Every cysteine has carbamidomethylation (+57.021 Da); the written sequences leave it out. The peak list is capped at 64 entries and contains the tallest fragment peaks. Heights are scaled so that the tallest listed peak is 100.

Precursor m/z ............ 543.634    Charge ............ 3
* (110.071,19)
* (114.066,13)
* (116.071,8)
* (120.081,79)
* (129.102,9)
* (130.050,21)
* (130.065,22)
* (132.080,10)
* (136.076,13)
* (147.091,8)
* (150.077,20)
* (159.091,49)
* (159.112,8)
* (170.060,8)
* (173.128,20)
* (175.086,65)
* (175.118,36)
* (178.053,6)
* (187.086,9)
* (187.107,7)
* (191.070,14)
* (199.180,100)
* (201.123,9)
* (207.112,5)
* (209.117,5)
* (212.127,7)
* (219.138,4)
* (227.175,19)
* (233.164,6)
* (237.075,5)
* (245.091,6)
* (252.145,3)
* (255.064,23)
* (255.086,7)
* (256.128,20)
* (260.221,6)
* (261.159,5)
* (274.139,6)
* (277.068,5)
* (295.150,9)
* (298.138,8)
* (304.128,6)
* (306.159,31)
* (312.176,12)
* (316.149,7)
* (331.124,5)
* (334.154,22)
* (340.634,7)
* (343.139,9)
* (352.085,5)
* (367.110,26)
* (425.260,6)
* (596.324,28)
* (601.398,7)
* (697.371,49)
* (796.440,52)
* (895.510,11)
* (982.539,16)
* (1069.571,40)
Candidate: LIFWSSVVTGNLHR (0.99)
Modified residues: none | Molecular formula: C76H117N21O19 | Theoretical neutral mass: 1627.8835 Da | Bond coverage: 10 of 13 | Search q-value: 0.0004 | Species: Rattus norvegicus | Precursor neutral mass: 1627.880 Da | Order not shown by the fragments: F3-W4, G10-N11
Peak labels: 110.071 = imm(H) | 120.081 = imm(F) | 159.091 = imm(W) | 159.112 = int(SV-CO) | 173.128 = int(VT-CO) | 175.118 = y1+ | 187.107 = int(SV) | 199.180 = a2+ | 201.123 = int(VT) | 227.175 = b2+ | 233.164 = int(IF-CO) | 256.128 = int(SSV-H2O) | 261.159 = int(IF) | 274.139 = int(SSV) | 295.150 = y2-NH3+ | 306.159 = int(FW-CO) | 312.176 = y2+ | 334.154 = int(FW) | 425.260 = y3+ | 596.324 = y5+ | 697.371 = y6+ | 796.440 = y7+ | 895.510 = y8+ | 982.539 = y9+ | 1069.571 = y10+

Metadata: Material from Rattus norvegicus was analysed. Sample conditions: method: nanoLC-MS/MS, data-dependent acquisition, label-free. Digestion of the proteins employed trypsin.